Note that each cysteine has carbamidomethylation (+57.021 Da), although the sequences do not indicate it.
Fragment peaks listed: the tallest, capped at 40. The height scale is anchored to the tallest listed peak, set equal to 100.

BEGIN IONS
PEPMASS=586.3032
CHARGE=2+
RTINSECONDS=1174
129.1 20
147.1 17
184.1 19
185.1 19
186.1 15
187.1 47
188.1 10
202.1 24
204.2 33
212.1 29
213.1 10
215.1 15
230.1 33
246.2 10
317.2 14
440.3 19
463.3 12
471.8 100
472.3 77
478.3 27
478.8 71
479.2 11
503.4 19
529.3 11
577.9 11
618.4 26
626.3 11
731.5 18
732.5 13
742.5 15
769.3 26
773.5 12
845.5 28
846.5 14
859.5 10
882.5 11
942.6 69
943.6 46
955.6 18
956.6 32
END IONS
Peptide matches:
- NDPNIDSVIGK (prob. 0.99)
Modified residues: none | Formula: C49H82N14O19 | Calculated monoisotopic mass: 1170.5881 Da | Error: +3.2 ppm | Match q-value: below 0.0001 | Protein match: Glycosyltransferase (Nmar_0047, A9A538) | Location: 265-275 | Precursor neutral mass: 1170.592 Da
Peak identities:
129.1 y1-H2O
147.1 y1
187.1 y2-NH3
202.1 a2
204.2 y2
212.1 b2-H2O
230.1 b2
317.2 y3
471.8 y9²⁺
503.4 y5
529.3 y10²⁺
618.4 y6
731.5 y7
845.5 y8
846.5 y8 iso1
942.6 y9
943.6 y9 iso1

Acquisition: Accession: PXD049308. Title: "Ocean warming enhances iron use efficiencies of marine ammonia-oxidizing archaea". Taxonomy: Nitrosopumilus maritimus SCM1. Sample conditions: strain: SCM1; material: whole cells; medium: trace metal clean medium with 1 mM ammonia. The digest was prepared with trypsin. Spectrometer: Orbitrap Fusion. MS2 resolution: low (0.5 m/z tolerance).